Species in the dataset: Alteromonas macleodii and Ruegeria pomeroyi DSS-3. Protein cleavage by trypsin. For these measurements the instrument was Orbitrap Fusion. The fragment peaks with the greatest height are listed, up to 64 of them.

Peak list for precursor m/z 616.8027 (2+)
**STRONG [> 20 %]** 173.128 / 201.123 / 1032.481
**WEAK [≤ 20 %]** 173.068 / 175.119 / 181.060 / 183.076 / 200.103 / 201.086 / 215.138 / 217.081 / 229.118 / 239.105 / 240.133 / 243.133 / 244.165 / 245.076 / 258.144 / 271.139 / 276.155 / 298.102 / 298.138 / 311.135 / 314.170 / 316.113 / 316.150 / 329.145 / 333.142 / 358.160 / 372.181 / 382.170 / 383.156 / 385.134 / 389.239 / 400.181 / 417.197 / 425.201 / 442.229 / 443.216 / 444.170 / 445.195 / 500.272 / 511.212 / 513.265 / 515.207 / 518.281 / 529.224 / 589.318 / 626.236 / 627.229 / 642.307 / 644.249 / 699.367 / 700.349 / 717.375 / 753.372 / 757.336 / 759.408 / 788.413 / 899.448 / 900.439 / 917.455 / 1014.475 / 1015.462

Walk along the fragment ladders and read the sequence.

Neutral precursor mass: 1231.591 Da, from m/z 616.8027 at charge 2+.

y ladder (C-terminus first), start = water + proton (19.018):
y2 276.155: +257.137 = a gap, perhaps E + K, or R + T
y3 389.239: +113.084 = L/I
y4 518.281: +129.042 = E
y5 589.318: +71.037 = A
y6 717.375: +128.057 = Q
y7 788.413: +71.038 = A
y8 917.455: +129.042 = E
y9 1032.481: +115.026 = D
Remaining mass between the last y ion and MH+: 200.12 = a gap, perhaps L/I + S, or T + V

Reading the b ions from the N-terminus, with a proton (1.007) as the start:
b2 201.123: +200.116 = a gap, perhaps L/I + S, or T + V
b3 316.150: +115.027 = D
b4 445.195: +129.045 = E

The steps fix <200.116>DEAQAEL<257.137>, where a mass stands for residues that they leave open. Each L may be isoleucine.

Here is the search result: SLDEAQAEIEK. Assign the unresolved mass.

SL weighs 200.116, for the gap of 200.116.
EK weighs 257.138, for the gap of 257.137.
Its calculated mass is 1231.593 Da, and the precursor gives 1231.591.

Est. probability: 99%
Annotated peaks: 173.13 -> a(2), 1032.48 -> y(9), 201.12 -> b(2), 788.41 -> y(7), 245.08 -> internal-DE, 589.32 -> y(5), 316.15 -> b(3), 389.24 -> y(3), 917.46 -> y(8), 717.38 -> y(6), 518.28 -> y(4), 316.11 -> internal-DEA, 258.14 -> y(2)-H2O, 276.16 -> y(2), 217.08 -> internal-DE-CO, 700.35 -> y(6)-NH3, 200.10 -> internal-AQ, 329.15 -> internal-EAQ, 400.18 -> internal-EAQA, 201.09 -> internal-EA, 311.14 -> internal-EAQ-H2O, 229.12 -> internal-LD, 314.17 -> internal-AEI, 444.17 -> internal-DEAQ, 699.37 -> y(6)-H2O, 899.45 -> y(8)-H2O, 243.13 -> internal-EI, 183.08 -> internal-EA-H2O, 500.27 -> y(4)-H2O, 445.20 -> b(4), 1015.46 -> y(9)-NH3, 1014.48 -> y(9)-H2O, 215.14 -> internal-EI-CO, 271.14 -> internal-AQA, 298.14 -> b(3)-H2O, 442.23 -> internal-QAEI, 358.16 -> internal-LDE, 443.22 -> internal-AEIE, 417.20 -> a(4), 298.10 -> internal-DEA-H2O